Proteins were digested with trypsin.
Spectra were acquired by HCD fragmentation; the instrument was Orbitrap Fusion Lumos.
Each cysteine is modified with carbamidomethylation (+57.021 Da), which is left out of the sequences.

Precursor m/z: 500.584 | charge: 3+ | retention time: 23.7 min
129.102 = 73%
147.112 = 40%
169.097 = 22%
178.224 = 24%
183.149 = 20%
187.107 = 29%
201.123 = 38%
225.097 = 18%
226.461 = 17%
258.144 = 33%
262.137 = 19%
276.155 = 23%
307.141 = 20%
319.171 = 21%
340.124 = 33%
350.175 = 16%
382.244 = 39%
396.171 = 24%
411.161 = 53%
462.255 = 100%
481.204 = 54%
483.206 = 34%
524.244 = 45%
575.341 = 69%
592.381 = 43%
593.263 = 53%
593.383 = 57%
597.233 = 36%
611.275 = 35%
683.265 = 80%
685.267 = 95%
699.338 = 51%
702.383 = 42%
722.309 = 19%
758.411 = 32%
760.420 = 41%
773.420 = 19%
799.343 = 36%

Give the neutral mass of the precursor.
Result 1498.730 Da; calc: (m/z − 1.00728) × 3.

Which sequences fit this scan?
SHDALSENALSVEK
ID confidence: 99%

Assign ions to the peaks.
129.102 -> y1-H2O, 147.112 -> y1, 225.097 -> b2, 258.144 -> y2-H2O, 276.155 -> y2, 340.124 -> b3, 411.161 -> b4, 462.255 -> y4, 524.244 -> b5, 575.341 -> y5, 593.263 -> b6-H2O, 611.275 -> b6, 722.309 -> b7-H2O, 760.420 -> y7

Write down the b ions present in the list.
b2, b3, b4, b5 and b6.

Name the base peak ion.
m/z 462.255 is identified as y4, representing the last 4 residues (SVEK), charge 1+.